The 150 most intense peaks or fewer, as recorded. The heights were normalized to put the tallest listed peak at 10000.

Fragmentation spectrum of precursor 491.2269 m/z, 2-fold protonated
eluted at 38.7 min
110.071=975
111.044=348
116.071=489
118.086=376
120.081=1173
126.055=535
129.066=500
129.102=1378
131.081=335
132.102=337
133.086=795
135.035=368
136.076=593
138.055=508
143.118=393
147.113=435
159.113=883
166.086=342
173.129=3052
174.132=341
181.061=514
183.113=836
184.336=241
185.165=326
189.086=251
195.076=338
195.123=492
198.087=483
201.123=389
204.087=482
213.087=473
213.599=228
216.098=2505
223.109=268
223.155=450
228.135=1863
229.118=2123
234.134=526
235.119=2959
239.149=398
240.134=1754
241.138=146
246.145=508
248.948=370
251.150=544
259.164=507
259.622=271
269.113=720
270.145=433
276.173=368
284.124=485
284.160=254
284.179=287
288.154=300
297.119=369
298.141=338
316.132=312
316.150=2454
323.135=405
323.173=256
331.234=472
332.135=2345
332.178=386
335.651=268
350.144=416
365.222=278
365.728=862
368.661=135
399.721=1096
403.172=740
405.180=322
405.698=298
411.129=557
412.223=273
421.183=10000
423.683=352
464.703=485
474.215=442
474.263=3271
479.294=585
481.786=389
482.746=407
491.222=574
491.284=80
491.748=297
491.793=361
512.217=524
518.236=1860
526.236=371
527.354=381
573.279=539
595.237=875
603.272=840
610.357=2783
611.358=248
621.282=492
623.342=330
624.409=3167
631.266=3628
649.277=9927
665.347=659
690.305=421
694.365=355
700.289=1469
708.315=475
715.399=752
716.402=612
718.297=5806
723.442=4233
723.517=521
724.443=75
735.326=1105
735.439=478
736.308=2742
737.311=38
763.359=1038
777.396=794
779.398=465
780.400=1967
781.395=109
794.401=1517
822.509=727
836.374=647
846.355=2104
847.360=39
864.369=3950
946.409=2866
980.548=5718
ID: HPDAPMSQV
Confidence in the match: 99%
Modified residues: none | Molecular formula: C41H64N12O14S | Theoretical neutral mass: 980.4386 Da | Precursor neutral mass: 980.439 Da | Stretches of unproven order: H1-P2
Peak assignments: b4 at 421.183 | b6 at 649.277 | b7-H2O at 718.297 | b8 at 864.369 | b6-H2O at 631.266 | b2 at 235.119 | b7 at 736.308 | internal SQ at 216.098 | y3-NH3 at 316.150 | b3-H2O at 332.135 | y2-NH3 at 229.118 | b8-H2O at 846.355 | y2-H2O at 228.135 | b5 at 518.236 | immonium H at 110.071 | b4-H2O at 403.172 | a8 at 836.374 | internal PDAPM at 512.217 | y2 at 246.145 | a6 at 621.282 | internal PDA at 284.124 | internal SQ-H2O at 198.087 | a7 at 708.315 | internal PD at 213.087 | b3 at 350.144 | y1 at 118.086 | b8-H2O^2 at 423.683 | internal PMS at 316.132 | b5^2 at 259.622 | b7^2 at 368.661 | b8-H2O 13C at 847.360 | b7 13C at 737.311

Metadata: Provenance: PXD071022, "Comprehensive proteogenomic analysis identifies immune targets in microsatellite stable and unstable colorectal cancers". Sample origin: Homo sapiens. The sample: material: primary tumor tissue (colon); clinical group: gastrointestinal stromal tumor; extract: HLA class I peptides (W6/32 immunoprecipitation). No protease was used to prepare these peptides. Source instrument: Orbitrap Ascend.